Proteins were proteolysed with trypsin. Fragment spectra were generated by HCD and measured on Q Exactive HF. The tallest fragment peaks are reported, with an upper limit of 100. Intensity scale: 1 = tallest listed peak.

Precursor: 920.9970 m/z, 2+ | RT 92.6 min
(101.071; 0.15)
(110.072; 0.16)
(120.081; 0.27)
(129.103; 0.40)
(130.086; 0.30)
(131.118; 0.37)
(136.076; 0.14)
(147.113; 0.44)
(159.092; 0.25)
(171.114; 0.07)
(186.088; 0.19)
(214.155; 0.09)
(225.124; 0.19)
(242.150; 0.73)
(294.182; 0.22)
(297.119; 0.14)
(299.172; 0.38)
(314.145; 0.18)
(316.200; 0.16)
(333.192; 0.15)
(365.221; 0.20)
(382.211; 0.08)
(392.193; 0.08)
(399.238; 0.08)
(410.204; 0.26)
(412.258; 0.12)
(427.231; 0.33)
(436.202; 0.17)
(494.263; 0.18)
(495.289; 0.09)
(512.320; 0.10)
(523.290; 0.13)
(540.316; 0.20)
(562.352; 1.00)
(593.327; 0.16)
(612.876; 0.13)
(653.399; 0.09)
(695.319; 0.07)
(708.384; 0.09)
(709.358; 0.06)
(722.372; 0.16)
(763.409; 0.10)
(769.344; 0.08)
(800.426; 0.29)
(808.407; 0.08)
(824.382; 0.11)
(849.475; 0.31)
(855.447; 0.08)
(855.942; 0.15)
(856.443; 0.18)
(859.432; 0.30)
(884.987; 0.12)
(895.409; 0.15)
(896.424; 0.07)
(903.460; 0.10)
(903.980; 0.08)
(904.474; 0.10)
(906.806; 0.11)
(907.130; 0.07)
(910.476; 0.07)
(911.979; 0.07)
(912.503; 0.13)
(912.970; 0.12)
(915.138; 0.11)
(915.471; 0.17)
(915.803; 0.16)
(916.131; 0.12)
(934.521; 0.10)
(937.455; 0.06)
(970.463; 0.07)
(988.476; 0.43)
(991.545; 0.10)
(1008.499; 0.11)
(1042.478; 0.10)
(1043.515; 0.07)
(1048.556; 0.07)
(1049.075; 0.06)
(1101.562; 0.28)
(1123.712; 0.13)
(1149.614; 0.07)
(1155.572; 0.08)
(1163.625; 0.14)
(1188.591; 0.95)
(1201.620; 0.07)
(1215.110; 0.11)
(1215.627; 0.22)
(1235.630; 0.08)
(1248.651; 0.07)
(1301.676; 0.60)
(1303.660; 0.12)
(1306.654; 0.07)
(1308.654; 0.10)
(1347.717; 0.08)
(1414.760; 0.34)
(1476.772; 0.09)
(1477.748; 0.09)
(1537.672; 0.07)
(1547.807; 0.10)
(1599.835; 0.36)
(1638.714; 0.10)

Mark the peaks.
147.113: y1+; 294.182: y2+; 365.221: y3+; 494.263: y4+; 593.327: y5+; 722.372: y6+; 859.432: y7+; 988.476: y8+; 1101.562: y9+; 1188.591: y10+; 1301.676: y11+; 1414.760: y12+; 1599.835: y14+; 800.426: y14++; 242.150: b2+; 299.172: b3+; 427.231: b4+; 540.316: b5+; 653.399: b6+; 1248.651: b11+; 1347.717: b12+; 1476.772: b13+; 1547.807: b14+; 129.103: y1-H2O+; 130.086: y1-NH3+; 970.463: y8-H2O+; 855.447: y15-H2O++; 855.942: y15-NH3++; 225.124: b2-NH3+; 410.204: b4-NH3+; 523.290: b5-NH3+; 214.155: a2+; 399.238: a4+; 512.320: a5+; 186.088: int. QG; 314.145: int. QGQ; 412.258: int. GQLL; 101.071: immonium Q; 110.072: immonium H; 120.081: immonium F; 856.443: y15-NH3++ M+1

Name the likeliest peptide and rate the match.
1) LQGQLLSIEHEVEAFK	99%